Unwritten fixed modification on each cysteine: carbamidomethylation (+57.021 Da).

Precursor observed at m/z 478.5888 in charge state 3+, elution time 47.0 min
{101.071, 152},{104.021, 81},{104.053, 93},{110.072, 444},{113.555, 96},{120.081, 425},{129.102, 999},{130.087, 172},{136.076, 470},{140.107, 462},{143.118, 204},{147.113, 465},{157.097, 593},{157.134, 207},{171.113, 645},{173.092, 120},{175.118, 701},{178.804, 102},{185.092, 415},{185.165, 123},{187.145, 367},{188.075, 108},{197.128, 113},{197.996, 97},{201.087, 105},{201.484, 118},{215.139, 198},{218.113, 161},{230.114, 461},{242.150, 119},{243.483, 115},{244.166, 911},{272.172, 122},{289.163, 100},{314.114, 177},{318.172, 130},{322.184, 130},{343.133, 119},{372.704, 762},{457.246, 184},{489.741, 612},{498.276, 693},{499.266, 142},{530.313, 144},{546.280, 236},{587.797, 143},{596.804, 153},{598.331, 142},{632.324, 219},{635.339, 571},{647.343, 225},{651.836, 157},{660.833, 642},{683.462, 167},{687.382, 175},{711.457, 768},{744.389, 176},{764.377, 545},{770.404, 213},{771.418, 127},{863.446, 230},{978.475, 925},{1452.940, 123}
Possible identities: {"LGATIDVEHSHVR": "99%"}
Mods: none
Calculated monoisotopic mass: 1432.7423 Da
Matched intensity: 41%
Backbone bonds with an ion: 10 of 12
Source protein: Ras-related GTP-binding protein A (Rraga, Q80X95)
Location: 39-51
Neutral mass: 1432.745 Da
Peak assignments:
  978.475 y8
  175.118 y1
  498.276 y4
  171.113 b2
  660.833 y12++
  489.741 y8++
  635.339 y5
  764.377 y6
  230.114 internal-GAT
  110.072 immonium H
  546.280 y9++
  863.446 y7
  632.324 y11++
  143.118 a2
  651.836 y12-H2O++
  596.804 y10++
  587.797 y10-H2O++
  318.172 y5++
  242.150 b3

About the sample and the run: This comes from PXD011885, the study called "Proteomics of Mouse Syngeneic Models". Organism of origin: Mus musculus. Experimental condition: strain: EMT6; tumor type: breast cancer; extract: membrane-enriched fraction. Digested with trypsin. Precursors were fragmented using HCD; instrument: Q Exactive.